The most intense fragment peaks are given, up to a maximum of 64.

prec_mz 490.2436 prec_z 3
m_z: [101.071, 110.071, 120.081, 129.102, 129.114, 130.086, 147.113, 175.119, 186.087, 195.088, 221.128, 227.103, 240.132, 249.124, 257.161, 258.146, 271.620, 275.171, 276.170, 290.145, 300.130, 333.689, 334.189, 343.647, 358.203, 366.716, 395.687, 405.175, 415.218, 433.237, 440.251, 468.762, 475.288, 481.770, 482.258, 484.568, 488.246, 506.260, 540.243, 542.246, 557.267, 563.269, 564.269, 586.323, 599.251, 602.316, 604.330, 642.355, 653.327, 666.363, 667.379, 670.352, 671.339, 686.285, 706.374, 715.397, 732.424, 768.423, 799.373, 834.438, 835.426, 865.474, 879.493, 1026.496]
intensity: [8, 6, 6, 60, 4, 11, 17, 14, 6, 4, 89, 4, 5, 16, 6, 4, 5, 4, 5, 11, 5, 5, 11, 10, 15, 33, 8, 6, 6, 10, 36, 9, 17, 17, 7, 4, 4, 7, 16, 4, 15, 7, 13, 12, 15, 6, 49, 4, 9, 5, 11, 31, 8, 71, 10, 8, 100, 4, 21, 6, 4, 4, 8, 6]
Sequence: KNAENIISGHDDR 99%
Chemical formula: C59H97N21O23 | Calculated monoisotopic mass: 1467.7066 Da | Mass error: +1.6 ppm | Matched intensity: 28% | Taxon: Akkermansia muciniphila
Fragment annotation: 175.119 y1, 290.145 y2, 405.175 y3, 271.620 y4^2, 599.251 y5, 300.130 y5^2, 686.285 y6, 343.647 y6^2, 799.373 y7, 1026.496 y9, 557.267 b5, 670.352 b6, 540.243 b5-NH3, 653.327 b6-NH3, 642.355 a6, 484.568 prec-NH3^3, 240.132 internal ISG-H2O, 258.146 internal ISG, 110.071 imm(H), 129.114 imm(R)
Probably mixed in: TFKESLQK (2+, m/z 490.77): 147.113 y1, 249.124 b2, 275.171 y2, 475.288 y4, 506.260 b4, 604.330 y5, 706.374 b6, 732.424 y6, 834.438 b7, 879.493 y7

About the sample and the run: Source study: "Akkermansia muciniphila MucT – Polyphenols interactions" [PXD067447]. Material from Akkermansia muciniphila ATCC BAA-835 was analysed. Recorded for this sample: strain: MucT (ATCC BAA-835); material: cells; medium: basal medium; treatment: vehicle control; time: 12 h. The peptides come from proteins digested with trypsin. Setup: Orbitrap Exploris 480, HCD.